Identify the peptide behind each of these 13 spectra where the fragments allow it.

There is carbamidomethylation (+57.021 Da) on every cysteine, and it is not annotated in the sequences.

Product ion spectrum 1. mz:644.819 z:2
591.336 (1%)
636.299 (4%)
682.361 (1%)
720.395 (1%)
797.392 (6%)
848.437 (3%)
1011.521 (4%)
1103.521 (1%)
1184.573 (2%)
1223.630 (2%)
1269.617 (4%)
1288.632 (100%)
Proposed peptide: NYK(hib)DEQLHR [40%]; else something unlisted [60%]
Assignments: {"682.361": "y_5", "797.392": "y_6", "1011.521": "y_7", "636.299": "precursor-NH3++", "1288.632": "precursor"}

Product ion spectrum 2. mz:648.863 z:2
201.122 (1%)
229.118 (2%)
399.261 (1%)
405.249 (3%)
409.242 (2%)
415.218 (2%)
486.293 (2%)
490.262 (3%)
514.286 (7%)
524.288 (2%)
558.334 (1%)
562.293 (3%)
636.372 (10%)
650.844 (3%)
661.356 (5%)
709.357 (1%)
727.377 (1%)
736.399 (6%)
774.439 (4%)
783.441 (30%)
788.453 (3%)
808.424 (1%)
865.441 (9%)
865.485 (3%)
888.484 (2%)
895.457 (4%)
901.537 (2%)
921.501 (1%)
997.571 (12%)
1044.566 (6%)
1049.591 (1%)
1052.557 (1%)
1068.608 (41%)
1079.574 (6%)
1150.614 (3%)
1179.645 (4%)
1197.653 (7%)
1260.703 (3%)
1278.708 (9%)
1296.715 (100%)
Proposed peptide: VEAK(hib)FINYVK [90%]
Backbone bonds with an ion: 8 of 9
Assignments: {"409.242": "y_3", "636.372": "y_5", "783.441": "y_6", "997.571": "y_7", "1068.608": "y_8", "1197.653": "y_9", "229.118": "b_2", "514.286": "b_4", "661.356": "b_5", "774.439": "b_6", "888.484": "b_7", "1150.614": "b_9", "1179.645": "y_9-H2O", "201.122": "a_2", "486.293": "a_4", "1296.715": "precursor", "415.218": "int. EAK(hib)"}

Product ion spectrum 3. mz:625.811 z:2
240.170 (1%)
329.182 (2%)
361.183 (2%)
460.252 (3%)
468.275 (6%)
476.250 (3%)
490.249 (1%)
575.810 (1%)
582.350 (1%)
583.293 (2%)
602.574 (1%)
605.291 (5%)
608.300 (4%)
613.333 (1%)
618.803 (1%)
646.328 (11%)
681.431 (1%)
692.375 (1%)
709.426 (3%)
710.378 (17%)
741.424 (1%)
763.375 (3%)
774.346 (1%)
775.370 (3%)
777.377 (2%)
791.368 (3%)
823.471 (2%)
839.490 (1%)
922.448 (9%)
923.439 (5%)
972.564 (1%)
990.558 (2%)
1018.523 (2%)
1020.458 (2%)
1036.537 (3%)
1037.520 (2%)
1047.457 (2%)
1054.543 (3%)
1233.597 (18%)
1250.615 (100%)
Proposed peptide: K(hib)NFEWVADR [90%]
Backbone bonds with an ion: 5 of 8
Assignments: {"361.183": "y_3", "460.252": "y_4", "646.328": "y_5", "775.370": "y_6", "922.448": "y_7", "329.182": "b_2", "476.250": "b_3", "605.291": "b_4", "791.368": "b_5", "774.346": "b_5-NH3", "763.375": "a_5", "1250.615": "precursor"}

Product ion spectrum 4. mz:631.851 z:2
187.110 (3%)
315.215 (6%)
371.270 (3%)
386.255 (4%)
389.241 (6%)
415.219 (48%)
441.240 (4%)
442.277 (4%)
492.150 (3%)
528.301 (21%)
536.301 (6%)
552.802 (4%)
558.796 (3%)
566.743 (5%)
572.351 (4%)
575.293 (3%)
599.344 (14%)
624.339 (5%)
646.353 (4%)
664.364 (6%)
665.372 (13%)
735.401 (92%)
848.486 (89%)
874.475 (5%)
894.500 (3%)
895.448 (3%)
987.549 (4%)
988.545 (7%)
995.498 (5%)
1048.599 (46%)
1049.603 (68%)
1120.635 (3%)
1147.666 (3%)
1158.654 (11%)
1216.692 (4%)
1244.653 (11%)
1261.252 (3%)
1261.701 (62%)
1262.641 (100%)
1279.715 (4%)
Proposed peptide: DVK(lac)LAQFIEK [90%]
Backbone bonds with an ion: 9 of 9
Assignments: {"389.241": "y_3", "536.301": "y_4", "664.364": "y_5", "735.401": "y_6", "848.486": "y_7", "1048.599": "y_8", "1147.666": "y_9", "415.219": "b_3", "528.301": "b_4", "599.344": "b_5", "874.475": "b_7", "987.549": "b_8", "558.796": "b_9++", "646.353": "y_5-H2O", "187.110": "a_2"}

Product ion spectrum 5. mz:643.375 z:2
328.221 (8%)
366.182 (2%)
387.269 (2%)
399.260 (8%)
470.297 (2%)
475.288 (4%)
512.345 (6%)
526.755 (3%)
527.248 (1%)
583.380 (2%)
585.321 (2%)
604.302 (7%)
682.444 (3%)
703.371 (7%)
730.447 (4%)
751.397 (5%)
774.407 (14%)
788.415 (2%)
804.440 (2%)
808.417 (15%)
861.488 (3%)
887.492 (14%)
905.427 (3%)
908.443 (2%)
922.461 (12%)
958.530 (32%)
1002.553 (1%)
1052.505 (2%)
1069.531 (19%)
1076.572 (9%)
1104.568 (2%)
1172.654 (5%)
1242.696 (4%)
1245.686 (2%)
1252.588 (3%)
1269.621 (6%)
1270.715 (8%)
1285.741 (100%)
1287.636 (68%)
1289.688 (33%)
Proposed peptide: IK(hib)ALAVSDLNR [90%]
Backbone bonds with an ion: 6 of 10
Cleavage: one end was not made by the enzyme
Assignments: {"604.302": "y_5", "703.371": "y_6", "774.407": "y_7", "887.492": "y_8", "958.530": "y_9", "1172.654": "y_10", "328.221": "b_2", "399.260": "b_3", "512.345": "b_4", "583.380": "b_5", "682.444": "b_6", "1285.741": "precursor", "470.297": "int. K(hib)ALA"}

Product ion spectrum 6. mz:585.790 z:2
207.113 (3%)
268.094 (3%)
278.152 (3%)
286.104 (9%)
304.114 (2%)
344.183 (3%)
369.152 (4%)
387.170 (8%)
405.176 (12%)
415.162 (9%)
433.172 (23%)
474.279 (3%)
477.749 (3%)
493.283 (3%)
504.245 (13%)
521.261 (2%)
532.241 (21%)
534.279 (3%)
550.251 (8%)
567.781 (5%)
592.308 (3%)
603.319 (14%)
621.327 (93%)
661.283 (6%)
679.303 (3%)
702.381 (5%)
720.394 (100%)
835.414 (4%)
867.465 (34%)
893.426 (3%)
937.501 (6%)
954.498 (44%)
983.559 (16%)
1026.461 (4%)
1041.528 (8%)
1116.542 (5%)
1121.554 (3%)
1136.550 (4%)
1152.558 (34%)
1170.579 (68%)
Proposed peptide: ESSFVEK(hib)MK [90%]
Backbone bonds with an ion: 6 of 8
Assignments: {"278.152": "y_2", "621.327": "y_4", "720.394": "y_5", "867.465": "y_6", "954.498": "y_7", "477.749": "y_7++", "1041.528": "y_8", "521.261": "y_8++", "304.114": "b_3", "550.251": "b_5", "893.426": "b_7", "603.319": "y_4-H2O", "702.381": "y_5-H2O", "286.104": "b_3-H2O", "433.172": "b_4-H2O", "532.241": "b_5-H2O", "661.283": "b_6-H2O", "344.183": "int. EK(hib)"}

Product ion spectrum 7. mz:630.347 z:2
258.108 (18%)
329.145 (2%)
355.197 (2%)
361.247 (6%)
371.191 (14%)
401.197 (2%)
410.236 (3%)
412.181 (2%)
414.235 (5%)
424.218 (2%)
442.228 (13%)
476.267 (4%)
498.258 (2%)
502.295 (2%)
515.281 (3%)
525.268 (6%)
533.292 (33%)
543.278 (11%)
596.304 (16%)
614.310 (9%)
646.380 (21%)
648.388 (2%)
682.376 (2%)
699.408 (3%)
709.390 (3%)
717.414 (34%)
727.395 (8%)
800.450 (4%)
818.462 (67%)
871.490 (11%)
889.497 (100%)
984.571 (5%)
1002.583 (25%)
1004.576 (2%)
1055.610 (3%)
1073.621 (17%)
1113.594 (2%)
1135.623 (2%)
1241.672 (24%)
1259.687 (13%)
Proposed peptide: DAALATALGDK(hib)K [90%]
Backbone bonds with an ion: 9 of 11
Assignments: {"361.247": "y_2", "476.267": "y_3", "533.292": "y_4", "646.380": "y_5", "717.414": "y_6", "818.462": "y_7", "889.497": "y_8", "1002.583": "y_9", "1073.621": "y_10", "258.108": "b_3", "371.191": "b_4", "442.228": "b_5", "543.278": "b_6", "614.310": "b_7", "727.395": "b_8", "515.281": "y_4-H2O", "699.408": "y_6-H2O", "800.450": "y_7-H2O", "871.490": "y_8-H2O", "984.571": "y_9-H2O", "1055.610": "y_10-H2O", "424.218": "b_5-H2O", "525.268": "b_6-H2O", "596.304": "b_7-H2O", "709.390": "b_8-H2O", "414.235": "a_5", "1259.687": "precursor"}

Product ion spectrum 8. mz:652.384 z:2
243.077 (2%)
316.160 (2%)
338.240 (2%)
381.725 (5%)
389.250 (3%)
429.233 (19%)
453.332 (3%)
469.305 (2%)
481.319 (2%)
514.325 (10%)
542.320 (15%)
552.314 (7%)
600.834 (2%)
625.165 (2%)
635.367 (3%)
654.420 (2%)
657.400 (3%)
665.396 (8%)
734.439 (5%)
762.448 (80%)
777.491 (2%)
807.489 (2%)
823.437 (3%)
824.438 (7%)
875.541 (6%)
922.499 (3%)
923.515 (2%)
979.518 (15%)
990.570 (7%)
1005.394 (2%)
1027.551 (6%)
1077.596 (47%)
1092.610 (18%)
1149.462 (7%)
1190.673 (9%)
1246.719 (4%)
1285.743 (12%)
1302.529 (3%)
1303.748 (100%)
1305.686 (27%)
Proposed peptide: LISDLPIYK(hib)R [80%]; else LISDLPLYK(hib)R [10%]
Assignments, assuming the first: {"389.250": "y_2", "552.314": "y_3", "665.396": "y_4", "762.448": "y_5", "381.725": "y_5++", "875.541": "y_6", "990.570": "y_7", "1077.596": "y_8", "1190.673": "y_9", "429.233": "b_4", "542.320": "b_5", "734.439": "b_7-H2O", "514.325": "a_5"}

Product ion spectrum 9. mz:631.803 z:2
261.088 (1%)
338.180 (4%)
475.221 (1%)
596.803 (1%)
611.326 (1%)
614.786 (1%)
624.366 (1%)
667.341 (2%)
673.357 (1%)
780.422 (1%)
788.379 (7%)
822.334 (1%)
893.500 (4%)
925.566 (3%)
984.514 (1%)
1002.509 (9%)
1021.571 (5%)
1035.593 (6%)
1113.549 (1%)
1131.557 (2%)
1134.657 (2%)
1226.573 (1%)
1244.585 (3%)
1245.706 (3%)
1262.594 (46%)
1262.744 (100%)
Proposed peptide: MEK(hib)DYSYLK [40%]; else something unlisted [60%]
Assignments: {"673.357": "y_5", "788.379": "y_6", "1002.509": "y_7", "1131.557": "y_8", "261.088": "b_2", "475.221": "b_3", "984.514": "y_7-H2O", "1113.549": "y_8-H2O", "822.334": "b_6-H2O", "1262.594": "precursor"}

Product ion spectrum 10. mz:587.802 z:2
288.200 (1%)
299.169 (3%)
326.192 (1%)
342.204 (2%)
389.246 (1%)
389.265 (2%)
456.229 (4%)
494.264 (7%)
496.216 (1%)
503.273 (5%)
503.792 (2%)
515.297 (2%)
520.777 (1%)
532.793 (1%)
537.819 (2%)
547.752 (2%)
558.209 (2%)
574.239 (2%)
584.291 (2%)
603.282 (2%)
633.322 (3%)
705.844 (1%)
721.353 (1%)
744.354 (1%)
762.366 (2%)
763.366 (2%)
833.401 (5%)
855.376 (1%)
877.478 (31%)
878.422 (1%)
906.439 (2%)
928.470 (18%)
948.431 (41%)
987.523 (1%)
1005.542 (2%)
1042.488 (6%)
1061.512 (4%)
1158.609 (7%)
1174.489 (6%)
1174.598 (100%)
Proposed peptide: LIDAEDEK(hib)R [90%]
Backbone bonds with an ion: 6 of 8
Assignments: {"389.246": "y_2", "633.322": "y_4", "762.366": "y_5", "833.401": "y_6", "948.431": "y_7", "1061.512": "y_8", "342.204": "b_3", "744.354": "y_5-H2O", "1174.598": "precursor"}

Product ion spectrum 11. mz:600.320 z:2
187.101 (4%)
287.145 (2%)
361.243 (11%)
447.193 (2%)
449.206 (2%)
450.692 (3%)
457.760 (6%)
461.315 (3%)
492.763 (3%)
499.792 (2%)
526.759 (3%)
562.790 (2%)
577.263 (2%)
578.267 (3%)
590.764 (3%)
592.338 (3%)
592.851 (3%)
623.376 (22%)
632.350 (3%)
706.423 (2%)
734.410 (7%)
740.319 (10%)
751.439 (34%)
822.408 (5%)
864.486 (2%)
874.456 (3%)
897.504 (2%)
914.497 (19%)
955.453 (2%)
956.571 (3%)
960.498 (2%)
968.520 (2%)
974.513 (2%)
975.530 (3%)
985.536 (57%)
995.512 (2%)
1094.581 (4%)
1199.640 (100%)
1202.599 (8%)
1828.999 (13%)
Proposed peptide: DVAYQYVK(hib)K [65%]; else DVAYQYVKK(hib) [20%]
Assignments, assuming the first: {"361.243": "y_2", "623.376": "y_4", "751.439": "y_5", "914.497": "y_6", "457.760": "y_6++", "985.536": "y_7", "449.206": "b_4", "577.263": "b_5", "740.319": "b_6", "734.410": "y_5-NH3", "968.520": "y_7-NH3", "1199.640": "precursor"}

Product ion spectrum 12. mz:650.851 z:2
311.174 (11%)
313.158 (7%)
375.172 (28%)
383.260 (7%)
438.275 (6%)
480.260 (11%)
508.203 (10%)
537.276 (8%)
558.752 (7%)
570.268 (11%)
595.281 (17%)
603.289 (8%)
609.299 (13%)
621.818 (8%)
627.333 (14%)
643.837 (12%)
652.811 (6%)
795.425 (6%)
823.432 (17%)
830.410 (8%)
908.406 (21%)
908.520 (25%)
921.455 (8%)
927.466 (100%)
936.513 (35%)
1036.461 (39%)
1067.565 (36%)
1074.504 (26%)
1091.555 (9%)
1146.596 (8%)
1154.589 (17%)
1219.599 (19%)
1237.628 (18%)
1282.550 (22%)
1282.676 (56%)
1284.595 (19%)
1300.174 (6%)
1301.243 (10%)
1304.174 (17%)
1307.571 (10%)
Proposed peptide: RPPEEK(hib)LMSK [90%]
Backbone bonds with an ion: 6 of 9
Assignments: {"480.260": "b_4", "609.299": "b_5", "823.432": "b_6", "936.513": "b_7", "1067.565": "b_8", "1154.589": "b_9", "908.520": "a_7"}

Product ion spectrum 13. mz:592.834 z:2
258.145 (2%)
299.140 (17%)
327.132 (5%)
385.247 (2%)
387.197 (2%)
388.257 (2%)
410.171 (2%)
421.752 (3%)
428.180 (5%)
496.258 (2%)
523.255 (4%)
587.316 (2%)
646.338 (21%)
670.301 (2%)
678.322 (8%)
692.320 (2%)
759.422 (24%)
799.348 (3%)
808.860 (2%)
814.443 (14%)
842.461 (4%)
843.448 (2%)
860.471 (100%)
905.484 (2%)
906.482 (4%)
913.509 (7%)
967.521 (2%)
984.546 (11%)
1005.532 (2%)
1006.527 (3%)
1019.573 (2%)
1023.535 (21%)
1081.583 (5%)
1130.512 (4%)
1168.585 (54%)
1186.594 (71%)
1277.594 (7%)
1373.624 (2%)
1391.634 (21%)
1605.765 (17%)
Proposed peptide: SIAVNIK(lac)DPR [40%]; else something unlisted [60%]
Assignments: {"387.197": "y_3", "587.316": "y_4", "814.443": "y_6", "984.546": "y_8", "913.509": "b_8", "967.521": "y_8-NH3"}

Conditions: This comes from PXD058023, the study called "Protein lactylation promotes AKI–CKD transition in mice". Sample organism: Mus musculus. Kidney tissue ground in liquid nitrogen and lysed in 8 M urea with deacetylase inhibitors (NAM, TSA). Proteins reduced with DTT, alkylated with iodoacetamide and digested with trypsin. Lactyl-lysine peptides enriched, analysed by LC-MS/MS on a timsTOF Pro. Proteolysis was carried out with trypsin. Note that the instrument was timsTOF Pro. The software merged each recognised isotope cluster into one peak at charge 1.